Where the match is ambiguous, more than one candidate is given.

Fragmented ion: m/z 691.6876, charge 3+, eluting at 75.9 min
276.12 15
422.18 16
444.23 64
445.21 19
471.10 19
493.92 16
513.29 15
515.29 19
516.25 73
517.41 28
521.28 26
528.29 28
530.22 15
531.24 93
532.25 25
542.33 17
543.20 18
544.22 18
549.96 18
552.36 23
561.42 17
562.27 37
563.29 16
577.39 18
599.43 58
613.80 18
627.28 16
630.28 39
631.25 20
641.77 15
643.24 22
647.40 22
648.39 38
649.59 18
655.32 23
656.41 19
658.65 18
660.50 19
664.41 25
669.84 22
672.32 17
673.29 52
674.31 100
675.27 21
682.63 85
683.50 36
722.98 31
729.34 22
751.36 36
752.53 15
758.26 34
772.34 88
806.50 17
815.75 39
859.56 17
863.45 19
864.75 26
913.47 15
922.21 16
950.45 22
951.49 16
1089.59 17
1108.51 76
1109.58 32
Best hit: VLDTLTDTSLQQQVSPN(deam)GR 0.85
PTMs: deamidation on N17 | Theoretical neutral mass: 2072.0386 Da | Precursor mass error: +1.2 ppm | Matched intensity: 29% | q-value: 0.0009 | Protein match: Putative damage-inducible protein DinB (HNR31_002236, A0A7V9Z7G4) | Neutral mass: 2072.041 Da
Annotated peaks: 444.23 = y4 | 445.21 = y4 isotope | 521.28 = b10-18^2+ | 530.22 = b10^2+ | 531.24 = y5 | 532.25 = y5 isotope | 542.33 = b5 | 630.28 = y6 | 631.25 = y6 isotope | 643.24 = b6 | 658.65 = y12^2+ or b12^2+ | 758.26 = y7 | 772.34 = b14^2+ | 806.50 = b15-18^2+ | 815.75 = b15^2+ | 950.45 = b18^2+

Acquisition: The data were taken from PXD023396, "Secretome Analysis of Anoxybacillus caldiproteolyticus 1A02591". The sample derives from Thermaerobacillus caldiproteolyticus. The sample: strain: 1A02591; material: culture supernatant (secretome); medium: casein medium (0.3% casein, 0.2% yeast extract, artificial seawater, pH 7.5); time: 12 h growth at 55°C; extract: TCA/acetone precipitated proteins, trypsin digest; genome: JAEILW000000000. The sample was digested using trypsin. MS/MS on LTQ Orbitrap Elite, fragmentation by CID. Low-resolution MS/MS; allow 0.5 m/z on fragment masses.